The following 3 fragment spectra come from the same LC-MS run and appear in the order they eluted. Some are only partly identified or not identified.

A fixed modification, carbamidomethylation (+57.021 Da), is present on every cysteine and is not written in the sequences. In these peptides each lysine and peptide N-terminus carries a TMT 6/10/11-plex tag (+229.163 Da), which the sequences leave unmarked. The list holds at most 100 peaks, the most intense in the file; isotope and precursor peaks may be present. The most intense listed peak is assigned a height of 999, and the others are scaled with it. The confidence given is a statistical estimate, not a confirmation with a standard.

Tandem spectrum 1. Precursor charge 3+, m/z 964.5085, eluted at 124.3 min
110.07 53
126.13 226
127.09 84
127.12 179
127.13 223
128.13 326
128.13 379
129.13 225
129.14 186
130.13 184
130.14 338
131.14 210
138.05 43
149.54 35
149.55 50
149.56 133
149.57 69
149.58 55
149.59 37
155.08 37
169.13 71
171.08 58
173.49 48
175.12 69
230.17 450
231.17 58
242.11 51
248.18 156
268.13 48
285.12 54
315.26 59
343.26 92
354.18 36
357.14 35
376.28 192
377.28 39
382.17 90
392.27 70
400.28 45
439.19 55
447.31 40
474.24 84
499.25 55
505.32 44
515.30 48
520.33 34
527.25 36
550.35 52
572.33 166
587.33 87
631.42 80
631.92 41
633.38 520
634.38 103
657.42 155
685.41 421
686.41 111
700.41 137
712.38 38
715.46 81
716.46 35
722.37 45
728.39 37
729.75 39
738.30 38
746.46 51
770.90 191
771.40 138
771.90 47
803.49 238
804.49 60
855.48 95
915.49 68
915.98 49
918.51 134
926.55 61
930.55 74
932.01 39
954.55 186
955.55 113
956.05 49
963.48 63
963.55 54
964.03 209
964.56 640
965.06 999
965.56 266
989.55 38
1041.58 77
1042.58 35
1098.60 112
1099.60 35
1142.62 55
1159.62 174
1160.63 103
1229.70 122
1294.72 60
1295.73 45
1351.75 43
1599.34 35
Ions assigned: y1 +K at 376.28, y4 +EAG at 633.38, y5 +L at 746.46, y9 at 1159.62, b2 +ED at 474.24, cleaved tag at 230.17, tag reporter at 126.13, tag reporter at 127.12, tag reporter at 127.13, tag reporter at 128.13, tag reporter at 128.13, tag reporter at 129.13, tag reporter at 129.14, tag reporter at 130.13, tag reporter at 130.14, tag reporter at 131.14, cleaved tag+i at 231.17, y1+i at 377.28, y4+i at 634.38, y9+i at 1160.63
Possible identities:
1. EDDEDSKPKPNSDLEAGK selected as M+1 (confidence 0.75)

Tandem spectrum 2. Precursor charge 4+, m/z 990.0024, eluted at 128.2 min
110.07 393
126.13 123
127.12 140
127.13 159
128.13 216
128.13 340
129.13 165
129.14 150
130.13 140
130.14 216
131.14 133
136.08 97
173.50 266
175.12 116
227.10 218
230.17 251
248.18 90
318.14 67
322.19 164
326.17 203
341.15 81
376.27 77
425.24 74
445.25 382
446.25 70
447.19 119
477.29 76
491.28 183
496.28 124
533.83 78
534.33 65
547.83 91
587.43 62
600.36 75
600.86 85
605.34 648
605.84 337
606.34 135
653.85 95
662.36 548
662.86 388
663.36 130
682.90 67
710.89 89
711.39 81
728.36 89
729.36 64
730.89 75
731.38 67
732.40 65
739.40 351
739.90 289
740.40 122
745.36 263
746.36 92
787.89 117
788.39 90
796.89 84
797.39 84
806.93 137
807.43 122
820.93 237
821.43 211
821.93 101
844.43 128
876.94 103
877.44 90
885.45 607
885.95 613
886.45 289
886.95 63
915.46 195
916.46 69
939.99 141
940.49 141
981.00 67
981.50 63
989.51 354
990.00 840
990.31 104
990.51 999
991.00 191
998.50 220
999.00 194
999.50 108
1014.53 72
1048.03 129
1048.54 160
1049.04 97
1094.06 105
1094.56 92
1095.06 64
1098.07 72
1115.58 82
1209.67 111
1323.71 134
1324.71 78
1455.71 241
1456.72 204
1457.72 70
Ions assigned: y1 +R at 175.12, y4 +GNV at 445.25, y8 at 745.36, y9 +V at 844.43, y10 +A at 915.46, y11 +V at 1014.53, y12 +T at 1115.58, y16 at 1455.71, y16²⁺ at 728.36, y17²⁺ +H at 796.89, y23²⁺ at 1094.06, b1 +K at 587.43, b4²⁺ +CFS at 491.28, b5²⁺ +I at 547.83, b6 +D at 1209.67, b6²⁺ at 605.34, b7 +N at 1323.71, b7²⁺ at 662.36, b8²⁺ +P at 710.89, b9²⁺ +G at 739.40, b10²⁺ +Y at 820.93, b11²⁺ +E at 885.45, b13²⁺ +PE at 998.50, b14²⁺ +V at 1048.03, y17-H2O²⁺ at 787.89, b7-NH3²⁺ at 653.85, b9-NH3²⁺ at 730.89, b11-NH3²⁺ at 876.94, EP internal at 227.10, PGY internal at 318.14, PEV internal at 326.17, PGGE internal at 341.15, PEVV internal at 425.24, PGYE internal at 447.19, PEVVA internal at 496.28, immonium H at 110.07, immonium Y at 136.08, cleaved tag at 230.17, tag reporter at 126.13, tag reporter at 127.12, tag reporter at 127.13, tag reporter at 128.13, tag reporter at 128.13, tag reporter at 129.13, tag reporter at 129.14, tag reporter at 130.13, tag reporter at 130.14, tag reporter at 131.14, y4+i at 446.25, b6²⁺+i at 605.84, b6²⁺+2i at 606.34, b7²⁺+i at 662.86, b7²⁺+2i at 663.36, b8²⁺+i at 711.39, b9-NH3²⁺+i at 731.38, b9²⁺+i at 739.90, b9²⁺+2i at 740.40, y8+i at 746.36, y17-H2O²⁺+i at 788.39, y17²⁺+i at 797.39, b10²⁺+i at 821.43, b10²⁺+2i at 821.93, b11-NH3²⁺+i at 877.44, b11²⁺+i at 885.95, b11²⁺+2i at 886.45, b11²⁺+3i at 886.95, y10+i at 916.46, b13²⁺+i at 999.00, b13²⁺+2i at 999.50, b14²⁺+i at 1048.54, b14²⁺+2i at 1049.04, y23²⁺+i at 1094.56, y23²⁺+2i at 1095.06, b7+i at 1324.71, y16+i at 1456.72, y16+2i at 1457.72
Possible identities:
1. KCFSIDNPGYEPEVVAVHPGGETVAVGGADGNVR selected as M+1 (confidence 0.99)

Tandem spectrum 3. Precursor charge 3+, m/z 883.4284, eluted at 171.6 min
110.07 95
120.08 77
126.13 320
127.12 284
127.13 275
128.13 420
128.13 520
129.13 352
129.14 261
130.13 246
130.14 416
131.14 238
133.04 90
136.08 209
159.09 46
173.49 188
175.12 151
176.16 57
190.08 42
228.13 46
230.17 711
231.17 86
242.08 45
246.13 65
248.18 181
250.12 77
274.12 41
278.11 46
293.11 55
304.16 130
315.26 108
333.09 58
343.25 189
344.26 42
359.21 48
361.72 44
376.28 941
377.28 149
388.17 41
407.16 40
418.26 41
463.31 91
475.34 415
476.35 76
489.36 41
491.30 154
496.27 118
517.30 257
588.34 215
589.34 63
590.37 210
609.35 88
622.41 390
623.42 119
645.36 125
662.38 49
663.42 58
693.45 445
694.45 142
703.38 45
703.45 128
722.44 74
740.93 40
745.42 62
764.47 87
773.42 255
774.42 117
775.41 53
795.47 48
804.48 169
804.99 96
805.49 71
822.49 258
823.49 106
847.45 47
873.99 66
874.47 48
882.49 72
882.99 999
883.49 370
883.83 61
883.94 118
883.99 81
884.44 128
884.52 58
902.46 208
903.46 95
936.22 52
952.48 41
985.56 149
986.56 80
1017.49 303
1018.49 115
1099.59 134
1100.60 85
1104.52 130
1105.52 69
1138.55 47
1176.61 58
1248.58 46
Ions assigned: y1 +K at 376.28, y2 +V at 475.34, y3 +F at 622.41, y4 +A at 693.45, y5 +E at 822.49, y6 +Y at 985.56, y7 +N at 1099.59, b1 +L at 343.25, y5-H2O at 804.48, a1 at 315.26, CIN internal at 388.17, NYE internal at 407.16, immonium F at 120.08, immonium C(cam) at 133.04, immonium Y at 136.08, cleaved tag at 230.17, tag reporter at 126.13, tag reporter at 127.12, tag reporter at 127.13, tag reporter at 128.13, tag reporter at 128.13, tag reporter at 129.13, tag reporter at 129.14, tag reporter at 130.13, tag reporter at 130.14, tag reporter at 131.14, cleaved tag+i at 231.17, b1+i at 344.26, y1+i at 377.28, y2+i at 476.35, y3+i at 623.42, y4+i at 694.45, y5-H2O+i at 805.49, y5+i at 823.49, y6+i at 986.56, y7+i at 1100.60
Possible identities:
1. LM(+15.99)AGQEDS(+27.99)NGCINYEAFVK (confidence 0.80)

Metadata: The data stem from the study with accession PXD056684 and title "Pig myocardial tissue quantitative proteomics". Source species: Sus scrofa domesticus. Proteolytic enzyme: trypsin. Tandem mass spectra were obtained on Orbitrap Fusion by means of HCD fragmentation.